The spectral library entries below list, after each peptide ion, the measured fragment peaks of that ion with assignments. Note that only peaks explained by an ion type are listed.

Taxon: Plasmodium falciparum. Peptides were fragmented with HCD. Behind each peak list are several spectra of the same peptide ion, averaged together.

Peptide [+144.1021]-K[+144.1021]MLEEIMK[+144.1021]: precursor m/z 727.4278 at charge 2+
145.108	463	cleaved tag
291.216	999	y1
417.309	139	b1
422.257	683	y2
460.264	189	b5 2+
535.341	278	y3
548.349	145	b2
633.440	100	a3
661.436	144	b3
664.387	221	y4
775.418	129	y5-H2O
790.476	346	b4
793.427	223	y5
888.500	134	y6-H2O
906.514	259	y6
919.518	626	b5
1019.548	82	y7-H2O
1032.603	350	b6
1037.551	425	y7
1163.648	206	b7
Posterior probability: 0.99